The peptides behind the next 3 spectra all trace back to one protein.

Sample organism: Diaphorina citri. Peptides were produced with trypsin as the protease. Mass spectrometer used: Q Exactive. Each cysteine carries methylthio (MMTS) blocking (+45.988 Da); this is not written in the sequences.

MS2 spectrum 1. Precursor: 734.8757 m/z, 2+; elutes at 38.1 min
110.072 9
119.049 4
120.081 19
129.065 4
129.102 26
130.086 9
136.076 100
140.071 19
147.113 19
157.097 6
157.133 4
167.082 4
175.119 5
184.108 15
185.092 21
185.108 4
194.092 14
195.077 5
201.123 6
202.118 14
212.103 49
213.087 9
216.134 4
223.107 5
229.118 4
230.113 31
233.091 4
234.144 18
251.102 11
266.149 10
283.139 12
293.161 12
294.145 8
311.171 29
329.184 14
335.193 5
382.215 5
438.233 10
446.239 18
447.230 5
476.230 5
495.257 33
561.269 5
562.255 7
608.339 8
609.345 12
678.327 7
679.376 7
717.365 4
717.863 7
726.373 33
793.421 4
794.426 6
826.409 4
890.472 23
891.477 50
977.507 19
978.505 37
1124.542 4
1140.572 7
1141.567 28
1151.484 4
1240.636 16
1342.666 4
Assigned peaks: 120.081 Imm-F, 129.102 y1-18, 130.086 y1-17, 136.076 Imm-Y, 147.113 y1, 157.097 int. SP-28, 167.082 int. SP-18, 185.092 int. SP, 201.123 int. TV, 202.118 a2, 212.103 b2-18, 213.087 b2-17, 216.134 y2-18, 223.107 int. YS-28, 230.113 b2, 233.091 int. YS-18, 234.144 y2, 251.102 int. YS, 283.139 int. PNA, 311.171 b3-18, 329.184 b3, 438.233 y4, 495.257 y5, 561.269 b5-18, 562.255 b5-17, 608.339 y6, 679.376 y7, 793.421 y8, 890.472 y9, 977.507 y10, 1140.572 y11
Rank 1: QTVYSPNAIGGFSK
Estimated confidence: very strong, 99%
Lower-ranked matches: nothing close

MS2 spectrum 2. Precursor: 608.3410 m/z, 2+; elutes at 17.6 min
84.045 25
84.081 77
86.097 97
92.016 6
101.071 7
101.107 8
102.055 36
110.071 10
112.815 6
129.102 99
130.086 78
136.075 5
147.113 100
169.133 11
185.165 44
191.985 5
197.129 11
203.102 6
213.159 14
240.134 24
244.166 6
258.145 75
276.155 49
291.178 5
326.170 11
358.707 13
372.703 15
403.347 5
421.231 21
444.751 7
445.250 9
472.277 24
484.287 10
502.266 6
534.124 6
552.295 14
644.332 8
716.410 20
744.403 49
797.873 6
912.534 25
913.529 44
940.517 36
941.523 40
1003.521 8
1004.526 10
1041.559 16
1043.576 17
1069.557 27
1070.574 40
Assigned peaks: 84.045 Imm-E-18, 84.081 Imm-K-17, 86.097 Imm-L/I, 101.107 Imm-K, 102.055 Imm-E, 129.102 y1-18, 130.086 y1-17, 136.075 Imm-Y, 147.113 y1, 169.133 int. PV-28, 185.165 a2, 197.129 int. PV, 213.159 b2, 258.145 y2-18, 276.155 y2, 291.178 b5(2+), 326.170 int. PVE, 372.703 b6(2+), 421.231 b7(2+), 444.751 y7(2+), 472.277 y4, 484.287 b4, 502.266 y8(2+), 716.410 a6, 744.403 b6, 912.534 a8, 940.517 b8, 941.523 b8 M+1, 1003.521 y8, 1069.557 b9
Rank 1: IVDRPYPVEK
Estimated confidence: very strong, 99%
Lower-ranked matches: nothing close

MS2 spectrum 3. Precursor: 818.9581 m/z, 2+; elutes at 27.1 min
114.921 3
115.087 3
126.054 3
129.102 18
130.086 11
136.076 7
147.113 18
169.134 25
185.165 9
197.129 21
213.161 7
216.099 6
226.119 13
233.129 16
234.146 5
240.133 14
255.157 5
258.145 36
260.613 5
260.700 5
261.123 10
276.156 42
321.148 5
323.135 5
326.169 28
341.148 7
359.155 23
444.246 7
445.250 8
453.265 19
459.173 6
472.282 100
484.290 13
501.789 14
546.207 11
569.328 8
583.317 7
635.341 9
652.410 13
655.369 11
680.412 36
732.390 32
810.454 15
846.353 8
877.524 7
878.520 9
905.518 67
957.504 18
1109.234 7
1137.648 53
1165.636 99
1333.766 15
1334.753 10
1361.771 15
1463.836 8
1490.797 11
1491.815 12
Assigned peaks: 129.102 y1-18, 130.086 y1-17, 136.076 Imm-Y, 147.113 y1, 169.134 int. PV-28, 185.165 a2, 197.129 int. PV, 213.161 b2, 226.119 int. PQ, 233.129 int. PY-28, 258.145 y2-18, 261.123 int. PY, 276.156 y2, 326.169 int. PVE, 453.265 b8(2+), 472.282 y4, 484.290 b4, 501.789 b9(2+), 583.317 b10(2+), 635.341 y5, 652.410 a6, 655.369 y11(2+), 680.412 b6, 732.390 y6, 810.454 parent-17(2+), 877.524 a8, 905.518 b8, 957.504 y8, 1137.648 a10, 1165.636 b10, 1333.766 a12, 1361.771 b12, 1490.797 b13
Rank 1: IVDRPVPQPYPVEK
Estimated confidence: very strong, 99%
Lower-ranked matches: nothing close

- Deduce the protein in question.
  Skin secretory protein xP2-like (LOC108252384, A0A1S4EBM6).

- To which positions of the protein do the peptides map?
  QTVYSPNAIGGFSK (92-105), IVDRPYPVEK (221-230), IVDRPVPQPYPVEK (285-298).

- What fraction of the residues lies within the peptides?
  Of the 534 residues in the protein, the peptides cover 38, or 7%.